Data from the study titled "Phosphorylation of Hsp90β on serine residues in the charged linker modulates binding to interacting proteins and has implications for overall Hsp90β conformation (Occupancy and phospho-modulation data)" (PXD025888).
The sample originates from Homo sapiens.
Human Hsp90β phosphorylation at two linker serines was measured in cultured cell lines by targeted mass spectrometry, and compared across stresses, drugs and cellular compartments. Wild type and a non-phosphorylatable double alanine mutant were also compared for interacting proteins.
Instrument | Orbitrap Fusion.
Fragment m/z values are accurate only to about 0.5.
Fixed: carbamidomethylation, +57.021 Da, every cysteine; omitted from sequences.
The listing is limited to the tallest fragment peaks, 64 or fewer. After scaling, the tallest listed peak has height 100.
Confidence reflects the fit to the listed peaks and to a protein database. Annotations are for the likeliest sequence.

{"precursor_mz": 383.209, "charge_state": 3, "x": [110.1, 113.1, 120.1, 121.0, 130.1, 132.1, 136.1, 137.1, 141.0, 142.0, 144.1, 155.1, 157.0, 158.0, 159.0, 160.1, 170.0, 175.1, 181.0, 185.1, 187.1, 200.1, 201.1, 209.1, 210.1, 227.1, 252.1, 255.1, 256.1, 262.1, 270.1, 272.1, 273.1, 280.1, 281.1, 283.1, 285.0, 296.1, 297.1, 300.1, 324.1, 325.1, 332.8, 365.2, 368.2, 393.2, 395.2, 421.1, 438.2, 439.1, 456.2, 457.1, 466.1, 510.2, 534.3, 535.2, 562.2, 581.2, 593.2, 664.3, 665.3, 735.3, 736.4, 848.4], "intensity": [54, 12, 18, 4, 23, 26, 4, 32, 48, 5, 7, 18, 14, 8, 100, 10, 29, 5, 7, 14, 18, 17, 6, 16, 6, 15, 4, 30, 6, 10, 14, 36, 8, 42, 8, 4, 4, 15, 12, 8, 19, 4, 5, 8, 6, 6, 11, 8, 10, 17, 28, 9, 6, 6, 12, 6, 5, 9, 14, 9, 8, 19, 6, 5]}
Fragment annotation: y1 +K[Label:13C(6)15N(2)] at 155.1; y2 +D at 270.1; y3 +W at 456.2; y4 +H at 593.2; y5 +A at 664.3; y5++ at 332.8; y6 +A at 735.3; y6++ at 368.2; y7 +L at 848.4; b2 +IW at 300.1; y1-H2O at 137.1; y2-H2O at 252.1; y3-H2O at 438.2; y3-NH3 at 439.1; b3-H2O at 395.2; a2 at 272.1; imm H at 110.1; imm W at 159.0; y3 M+1 at 457.1; y6 M+1 at 736.4
Proposed peptide: IWLAAHWDK[Label:13C(6)15N(2)] - 99%
Mods: a heavy SILAC label on K9
Monoisotopic mass: 1146.6066 Da
Taxon: Homo sapiens
Order taken from the database: I1-W2